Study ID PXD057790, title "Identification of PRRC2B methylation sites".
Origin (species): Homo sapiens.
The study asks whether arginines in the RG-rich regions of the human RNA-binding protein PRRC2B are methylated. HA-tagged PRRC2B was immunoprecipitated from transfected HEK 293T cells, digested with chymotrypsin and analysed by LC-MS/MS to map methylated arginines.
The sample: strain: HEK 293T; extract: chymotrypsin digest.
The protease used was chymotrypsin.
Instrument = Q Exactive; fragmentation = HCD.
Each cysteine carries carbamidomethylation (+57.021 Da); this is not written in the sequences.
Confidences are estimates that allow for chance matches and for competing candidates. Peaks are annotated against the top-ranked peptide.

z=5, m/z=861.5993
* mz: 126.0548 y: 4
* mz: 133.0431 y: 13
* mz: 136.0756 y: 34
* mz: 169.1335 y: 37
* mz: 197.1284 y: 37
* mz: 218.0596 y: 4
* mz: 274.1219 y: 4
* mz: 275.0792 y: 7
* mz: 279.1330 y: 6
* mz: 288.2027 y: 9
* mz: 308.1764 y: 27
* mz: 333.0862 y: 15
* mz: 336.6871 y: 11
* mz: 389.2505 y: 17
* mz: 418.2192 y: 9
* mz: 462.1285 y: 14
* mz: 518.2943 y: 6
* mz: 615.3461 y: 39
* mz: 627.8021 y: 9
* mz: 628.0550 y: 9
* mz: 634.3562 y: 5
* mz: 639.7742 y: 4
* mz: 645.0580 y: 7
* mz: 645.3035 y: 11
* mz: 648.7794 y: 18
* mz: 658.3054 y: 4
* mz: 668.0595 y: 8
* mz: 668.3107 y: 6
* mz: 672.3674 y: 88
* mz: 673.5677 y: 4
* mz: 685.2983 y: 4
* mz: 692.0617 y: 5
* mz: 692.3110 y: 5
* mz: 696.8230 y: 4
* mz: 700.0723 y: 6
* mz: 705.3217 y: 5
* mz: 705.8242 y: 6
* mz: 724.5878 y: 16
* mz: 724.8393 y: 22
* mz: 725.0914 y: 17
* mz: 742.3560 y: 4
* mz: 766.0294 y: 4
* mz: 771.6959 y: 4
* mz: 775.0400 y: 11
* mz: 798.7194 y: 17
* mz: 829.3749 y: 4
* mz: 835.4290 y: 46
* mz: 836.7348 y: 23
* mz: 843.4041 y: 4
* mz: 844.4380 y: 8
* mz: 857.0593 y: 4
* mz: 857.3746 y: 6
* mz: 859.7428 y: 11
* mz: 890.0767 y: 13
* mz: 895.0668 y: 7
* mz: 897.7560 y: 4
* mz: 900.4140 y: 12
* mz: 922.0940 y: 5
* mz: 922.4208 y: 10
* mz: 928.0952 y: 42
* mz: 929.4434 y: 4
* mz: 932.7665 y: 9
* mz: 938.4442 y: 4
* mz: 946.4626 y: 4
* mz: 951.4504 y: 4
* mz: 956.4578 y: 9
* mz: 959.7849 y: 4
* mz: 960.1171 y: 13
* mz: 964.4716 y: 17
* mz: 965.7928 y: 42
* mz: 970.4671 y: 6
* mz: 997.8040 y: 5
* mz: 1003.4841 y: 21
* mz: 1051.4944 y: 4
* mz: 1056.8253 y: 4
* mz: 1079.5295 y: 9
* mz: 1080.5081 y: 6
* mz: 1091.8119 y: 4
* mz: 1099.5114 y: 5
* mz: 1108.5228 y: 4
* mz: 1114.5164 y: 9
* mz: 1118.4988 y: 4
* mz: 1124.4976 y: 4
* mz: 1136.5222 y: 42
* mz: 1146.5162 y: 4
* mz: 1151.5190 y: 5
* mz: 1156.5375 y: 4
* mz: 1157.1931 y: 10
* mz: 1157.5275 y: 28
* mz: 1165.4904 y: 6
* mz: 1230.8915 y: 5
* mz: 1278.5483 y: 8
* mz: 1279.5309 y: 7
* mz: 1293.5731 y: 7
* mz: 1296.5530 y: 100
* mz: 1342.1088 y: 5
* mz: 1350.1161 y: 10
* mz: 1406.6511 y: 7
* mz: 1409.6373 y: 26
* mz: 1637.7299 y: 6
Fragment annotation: 288.2027 (y2 +RL), 389.2505 (y3 +T), 518.2943 (y4 +E), 615.3461 (y5 +P), 308.1764 (y5²⁺), 672.3674 (y6 +G), 336.6871 (y6²⁺), 835.4290 (y7 +Y), 418.2192 (y7²⁺), 964.4716 (y8 +E), 1136.5222 (y10 +GD), 1296.5530 (y11 +C), 648.7794 (y11²⁺), 1409.6373 (y12 +I), 705.3217 (y12²⁺), 197.1284 (b2 +VP), 634.3562 (b6), 775.0400 (b21³⁺), 798.7194 (b22³⁺ +A), 836.7348 (b23³⁺ +N), 890.0767 (b24³⁺ +C), 928.0952 (b25³⁺ +N), 965.7928 (b26³⁺ +L), 1003.4841 (b27³⁺ +I), 1056.8253 (b28³⁺ +C), 1157.1931 (b31³⁺ +GDE), 946.4626 (y8-H2O), 1278.5483 (y11-H2O), 1279.5309 (y11-NH3), 639.7742 (y11-H2O²⁺), 169.1335 (a2), 218.0596 (internal-CG), 274.1219 (internal-IC), 275.0792 (internal-NC), 333.0862 (internal-CGD), 462.1285 (internal-CGDE), 133.0431 (immonium C(cam)), 136.0756 (immonium Y), 705.8242 (y12²⁺ 13C), 1157.5275 (b31³⁺ 13C)
Candidates, best first:
1) VPPPKDKKKKDKDDDGGEDDDANCNLICGDEYGPETRL, 90%
Modifications: only the fixed ones
Molecular formula: C178H283N51O69S2
Matched intensity: 68%
From protein: ATP-dependent RNA helicase A (DHX9, Q08211)
Precursor neutral mass: 4302.960 Da